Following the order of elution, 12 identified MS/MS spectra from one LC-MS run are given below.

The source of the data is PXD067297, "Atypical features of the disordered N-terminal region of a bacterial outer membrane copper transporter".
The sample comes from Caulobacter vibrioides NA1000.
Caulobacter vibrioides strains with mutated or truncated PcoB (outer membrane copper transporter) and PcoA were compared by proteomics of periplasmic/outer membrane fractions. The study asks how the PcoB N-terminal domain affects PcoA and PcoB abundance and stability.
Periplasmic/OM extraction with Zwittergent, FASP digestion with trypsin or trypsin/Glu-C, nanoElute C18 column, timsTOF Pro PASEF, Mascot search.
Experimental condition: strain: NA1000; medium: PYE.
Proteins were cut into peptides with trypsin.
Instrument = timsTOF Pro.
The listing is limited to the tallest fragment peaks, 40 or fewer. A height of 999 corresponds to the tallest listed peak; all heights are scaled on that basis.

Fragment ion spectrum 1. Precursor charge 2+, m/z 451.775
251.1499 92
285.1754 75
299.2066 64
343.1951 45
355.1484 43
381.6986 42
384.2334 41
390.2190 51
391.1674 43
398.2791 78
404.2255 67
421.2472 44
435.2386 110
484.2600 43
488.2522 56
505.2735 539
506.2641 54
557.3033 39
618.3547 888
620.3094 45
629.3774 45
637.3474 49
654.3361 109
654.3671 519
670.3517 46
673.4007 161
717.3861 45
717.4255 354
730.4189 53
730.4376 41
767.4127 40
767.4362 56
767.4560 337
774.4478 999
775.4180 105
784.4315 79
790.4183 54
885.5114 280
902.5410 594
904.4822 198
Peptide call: KGVLTQTR
Conf.: almost certain, 99%
Modified residues: none
Matched intensity: 55%
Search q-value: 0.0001
Order not fixed by the main ion series: Q6-R8
Annotated peaks: [(404.2255, "y3"), (505.2735, "y4"), (618.3547, "y5"), (717.4255, "y6"), (774.4478, "y7"), (398.2791, "b4"), (488.2522, "y4-NH3"), (902.5410, "prec"), (343.1951, "internal LTQ")]

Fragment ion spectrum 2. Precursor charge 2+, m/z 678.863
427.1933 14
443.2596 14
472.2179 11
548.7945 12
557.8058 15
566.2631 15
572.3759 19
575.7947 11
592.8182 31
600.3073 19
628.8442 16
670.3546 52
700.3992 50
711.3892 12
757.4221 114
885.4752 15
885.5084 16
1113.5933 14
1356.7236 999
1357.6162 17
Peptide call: TAANNKGPTVVER
Conf.: highly likely, 90%
Modified residues: none
Matched intensity: 91%
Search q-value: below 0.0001
Order not fixed by the main ion series: T1-A2, P8-R13
Annotated peaks: [(700.3992, "y6"), (757.4221, "y7"), (885.5084, "y8"), (443.2596, "y8^2"), (1113.5933, "y10"), (592.8182, "y11^2"), (472.2179, "b5"), (600.3073, "b6"), (548.7945, "y10-NH3^2"), (670.3546, "prec-NH3^2"), (1356.7236, "prec")]

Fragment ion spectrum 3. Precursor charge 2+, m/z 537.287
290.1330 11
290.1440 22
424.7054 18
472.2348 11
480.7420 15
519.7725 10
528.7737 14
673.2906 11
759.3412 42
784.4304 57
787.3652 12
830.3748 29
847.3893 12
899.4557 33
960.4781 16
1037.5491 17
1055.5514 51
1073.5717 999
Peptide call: LLAGTGRDDR
Conf.: highly likely, 90%
Modified residues: none
Matched intensity: 18%
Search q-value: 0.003
Order not fixed by the main ion series: A3-D8
Annotated peaks: [(290.1440, "y2"), (847.3893, "y8"), (960.4781, "y9"), (480.7420, "y9^2"), (784.4304, "b8"), (899.4557, "b9"), (759.3412, "y7-NH3"), (830.3748, "y8-NH3"), (472.2348, "y9-NH3^2"), (528.7737, "prec-NH3^2")]

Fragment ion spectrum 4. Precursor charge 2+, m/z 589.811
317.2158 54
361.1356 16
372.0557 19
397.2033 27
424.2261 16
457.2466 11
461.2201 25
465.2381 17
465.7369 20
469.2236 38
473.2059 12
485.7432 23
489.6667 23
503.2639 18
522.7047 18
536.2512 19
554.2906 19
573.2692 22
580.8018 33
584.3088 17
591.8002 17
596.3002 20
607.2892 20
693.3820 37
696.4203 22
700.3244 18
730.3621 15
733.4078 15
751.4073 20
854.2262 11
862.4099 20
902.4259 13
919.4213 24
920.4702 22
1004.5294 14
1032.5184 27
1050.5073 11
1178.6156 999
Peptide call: AGEAVRYDGLK
Conf.: highly likely, 90%
Modified residues: none
Matched intensity: 70%
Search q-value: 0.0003
Order not fixed by the main ion series: G2-V5, Y7-D8
Annotated peaks: [(317.2158, "y3"), (751.4073, "y6"), (554.2906, "y10^2"), (584.3088, "b6"), (862.4099, "b8"), (919.4213, "b9"), (1032.5184, "b10"), (733.4078, "y6-H2O"), (730.3621, "b7-NH3"), (580.8018, "prec-H2O^2"), (1178.6156, "prec")]

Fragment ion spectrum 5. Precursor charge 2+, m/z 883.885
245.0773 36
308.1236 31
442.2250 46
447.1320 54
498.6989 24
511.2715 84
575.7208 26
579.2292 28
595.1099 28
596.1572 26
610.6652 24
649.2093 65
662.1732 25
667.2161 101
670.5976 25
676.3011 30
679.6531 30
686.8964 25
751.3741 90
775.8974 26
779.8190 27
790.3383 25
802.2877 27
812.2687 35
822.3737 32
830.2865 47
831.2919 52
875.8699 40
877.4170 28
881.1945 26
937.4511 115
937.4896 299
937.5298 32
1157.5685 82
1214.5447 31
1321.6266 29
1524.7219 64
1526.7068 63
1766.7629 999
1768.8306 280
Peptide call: DEDSYGYPSLEGAHAR
Conf.: highly likely, 90%
Modified residues: none
Matched intensity: 59%
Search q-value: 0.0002
Order not fixed by the main ion series: D1-E2, D3-S4, P8-E11, G12-R16
Annotated peaks: [(511.2715, "y5"), (937.4896, "y9"), (1157.5685, "y11"), (245.0773, "b2"), (447.1320, "b4"), (667.2161, "b6"), (830.2865, "b7"), (649.2093, "b6-H2O"), (812.2687, "b7-H2O"), (802.2877, "a7"), (1766.7629, "prec"), (308.1236, "internal SYG")]

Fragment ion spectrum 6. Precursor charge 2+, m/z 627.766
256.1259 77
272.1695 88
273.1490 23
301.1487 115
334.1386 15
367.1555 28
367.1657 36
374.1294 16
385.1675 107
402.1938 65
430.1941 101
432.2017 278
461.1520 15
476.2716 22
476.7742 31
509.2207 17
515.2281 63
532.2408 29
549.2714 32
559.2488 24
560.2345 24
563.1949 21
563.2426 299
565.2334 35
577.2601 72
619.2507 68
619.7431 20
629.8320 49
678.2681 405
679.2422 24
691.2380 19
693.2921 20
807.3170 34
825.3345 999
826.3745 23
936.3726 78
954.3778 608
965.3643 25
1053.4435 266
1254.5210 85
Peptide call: SNVEFDMC(+57.02)PR
Conf.: almost certain, 99%
Modified residues: carbamidomethylation on C8
Matched intensity: 83%
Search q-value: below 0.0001
Order not fixed by the main ion series: S1-N2, P9-R10
Annotated peaks: [(272.1695, "y2"), (432.2017, "y3"), (563.2426, "y4"), (678.2681, "y5"), (825.3345, "y6"), (954.3778, "y7"), (1053.4435, "y8"), (301.1487, "b3"), (430.1941, "b4"), (577.2601, "b5"), (807.3170, "y6-H2O"), (936.3726, "y7-H2O"), (559.2488, "b5-H2O"), (560.2345, "b5-NH3"), (402.1938, "a4"), (619.2507, "prec-NH3^2"), (1254.5210, "prec")]

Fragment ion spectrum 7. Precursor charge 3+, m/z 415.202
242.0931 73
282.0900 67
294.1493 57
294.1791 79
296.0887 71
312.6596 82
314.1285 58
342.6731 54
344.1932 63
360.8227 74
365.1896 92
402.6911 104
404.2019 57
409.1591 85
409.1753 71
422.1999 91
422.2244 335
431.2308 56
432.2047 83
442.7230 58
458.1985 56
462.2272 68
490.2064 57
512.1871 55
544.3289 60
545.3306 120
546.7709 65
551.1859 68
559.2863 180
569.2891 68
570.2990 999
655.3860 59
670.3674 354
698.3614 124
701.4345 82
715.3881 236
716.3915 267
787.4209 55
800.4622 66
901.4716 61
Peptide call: GGNGGWGNLHFK
Conf.: highly likely, 90%
Modified residues: none
Matched intensity: 14%
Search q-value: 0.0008
Order not fixed by the main ion series: G1-G5, G7-N8, L9-H10, F11-K12
Annotated peaks: [(294.1791, "y2"), (544.3289, "y4"), (715.3881, "y6"), (901.4716, "y7"), (698.3614, "y6-NH3"), (442.7230, "y7-NH3^2"), (512.1871, "b6-NH3")]

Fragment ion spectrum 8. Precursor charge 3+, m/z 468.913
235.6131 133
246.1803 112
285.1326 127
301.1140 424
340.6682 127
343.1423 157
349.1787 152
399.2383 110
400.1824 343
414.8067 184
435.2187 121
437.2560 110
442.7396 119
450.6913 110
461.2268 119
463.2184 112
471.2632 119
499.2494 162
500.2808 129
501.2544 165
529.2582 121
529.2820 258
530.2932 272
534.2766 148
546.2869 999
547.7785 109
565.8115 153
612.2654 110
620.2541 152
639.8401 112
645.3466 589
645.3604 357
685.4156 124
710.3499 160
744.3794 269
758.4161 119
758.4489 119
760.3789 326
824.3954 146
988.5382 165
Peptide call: MKNSWLVNADVK
Conf.: highly likely, 90%
Modified residues: none
Matched intensity: 38%
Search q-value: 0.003
Order not fixed by the main ion series: M1-S4, N8-D10, V11-K12
Annotated peaks: [(246.1803, "y2"), (546.2869, "y5"), (645.3604, "y6"), (758.4489, "y7"), (461.2268, "b4"), (760.3789, "b6"), (529.2582, "y5-NH3"), (301.1140, "internal NAD"), (399.2383, "internal WLV"), (400.1824, "internal VNAD")]

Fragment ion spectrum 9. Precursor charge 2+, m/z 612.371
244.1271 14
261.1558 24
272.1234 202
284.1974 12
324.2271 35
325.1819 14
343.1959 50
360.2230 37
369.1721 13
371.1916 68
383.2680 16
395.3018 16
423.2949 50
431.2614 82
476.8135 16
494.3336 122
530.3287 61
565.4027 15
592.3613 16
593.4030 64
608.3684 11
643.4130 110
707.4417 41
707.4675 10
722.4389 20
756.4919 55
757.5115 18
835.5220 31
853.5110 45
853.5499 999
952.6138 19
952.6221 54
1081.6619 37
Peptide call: AAEVPIIVAVNK
Conf.: almost certain, 99%
Modified residues: none
Matched intensity: 89%
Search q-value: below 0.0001
Order not fixed by the main ion series: N11-K12
Annotated peaks: [(261.1558, "y2"), (360.2230, "y3"), (431.2614, "y4"), (530.3287, "y5"), (643.4130, "y6"), (756.4919, "y7"), (853.5499, "y8"), (952.6221, "y9"), (476.8135, "y9^2"), (1081.6619, "y10"), (272.1234, "b3"), (371.1916, "b4"), (343.1959, "y3-NH3"), (244.1271, "a3"), (284.1974, "internal IVA"), (324.2271, "internal PII"), (383.2680, "internal IVAV"), (423.2949, "internal VPII"), (494.3336, "internal PIIVA"), (593.4030, "internal PIIVAV")]

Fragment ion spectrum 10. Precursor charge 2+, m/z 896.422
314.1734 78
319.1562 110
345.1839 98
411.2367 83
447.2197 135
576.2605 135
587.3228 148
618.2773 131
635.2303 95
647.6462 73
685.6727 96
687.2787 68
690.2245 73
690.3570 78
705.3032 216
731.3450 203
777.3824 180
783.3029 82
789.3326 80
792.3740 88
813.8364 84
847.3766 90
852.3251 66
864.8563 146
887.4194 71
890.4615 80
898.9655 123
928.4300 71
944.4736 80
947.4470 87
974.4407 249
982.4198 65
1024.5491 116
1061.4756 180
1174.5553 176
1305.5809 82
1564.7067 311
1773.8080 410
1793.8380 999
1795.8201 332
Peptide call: VGAQMMLDQLEEQDGK
Conf.: highly likely, 90%
Modified residues: none
Matched intensity: 34%
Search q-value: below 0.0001
Order not fixed by the main ion series: V1-A3, Q4-M5, D8-Q9, D14-K16
Annotated peaks: [(319.1562, "y3"), (447.2197, "y4"), (576.2605, "y5"), (705.3032, "y6"), (1061.4756, "y9"), (1174.5553, "y10"), (1305.5809, "y11"), (1564.7067, "y13"), (618.2773, "b6"), (731.3450, "b7"), (974.4407, "b9"), (928.4300, "y8-H2O"), (887.4194, "prec-H2O^2")]

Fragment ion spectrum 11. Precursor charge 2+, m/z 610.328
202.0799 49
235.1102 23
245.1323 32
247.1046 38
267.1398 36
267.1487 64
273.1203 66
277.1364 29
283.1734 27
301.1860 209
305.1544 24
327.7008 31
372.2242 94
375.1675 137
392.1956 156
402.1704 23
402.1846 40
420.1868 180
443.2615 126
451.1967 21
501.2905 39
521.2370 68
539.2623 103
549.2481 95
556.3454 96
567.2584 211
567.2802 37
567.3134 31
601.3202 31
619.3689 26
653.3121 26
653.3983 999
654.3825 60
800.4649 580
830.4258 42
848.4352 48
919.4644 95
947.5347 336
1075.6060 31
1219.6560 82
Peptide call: SGGAFFPIAAPGK
Conf.: almost certain, 99%
Modified residues: none
Matched intensity: 80%
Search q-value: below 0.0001
Order not fixed by the main ion series: S1-G2, P11-K13
Annotated peaks: [(301.1860, "y3"), (372.2242, "y4"), (443.2615, "y5"), (556.3454, "y6"), (653.3983, "y7"), (800.4649, "y8"), (947.5347, "y9"), (1075.6060, "y11"), (202.0799, "b3"), (273.1203, "b4"), (420.1868, "b5"), (567.2584, "b6"), (848.4352, "b9"), (919.4644, "b10"), (402.1704, "b5-H2O"), (549.2481, "b6-H2O"), (830.4258, "b9-H2O"), (392.1956, "a5"), (539.2623, "a6"), (601.3202, "prec-H2O^2")]

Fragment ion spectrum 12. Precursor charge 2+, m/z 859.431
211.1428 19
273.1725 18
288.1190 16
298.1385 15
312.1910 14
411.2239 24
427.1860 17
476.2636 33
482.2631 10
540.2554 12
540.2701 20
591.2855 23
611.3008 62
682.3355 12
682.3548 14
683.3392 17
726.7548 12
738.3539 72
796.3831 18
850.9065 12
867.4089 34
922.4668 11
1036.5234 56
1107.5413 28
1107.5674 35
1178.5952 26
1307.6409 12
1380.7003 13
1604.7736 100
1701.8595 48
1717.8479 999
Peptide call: LPEAEAAGGAIFDGFPR
Conf.: almost certain, 99%
Modified residues: none
Matched intensity: 89%
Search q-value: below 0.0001
Order not fixed by the main ion series: E3-A4, G14-R17
Annotated peaks: [(476.2636, "y4"), (591.2855, "y5"), (738.3539, "y6"), (922.4668, "y8"), (1036.5234, "y10"), (1107.5674, "y11"), (1178.5952, "y12"), (1307.6409, "y13"), (1604.7736, "y16"), (211.1428, "b2"), (411.2239, "b4"), (540.2701, "b5"), (611.3008, "b6"), (682.3355, "b7"), (796.3831, "b9"), (867.4089, "b10"), (312.1910, "a3"), (850.9065, "prec-NH3^2"), (1717.8479, "prec"), (298.1385, "internal PEA")]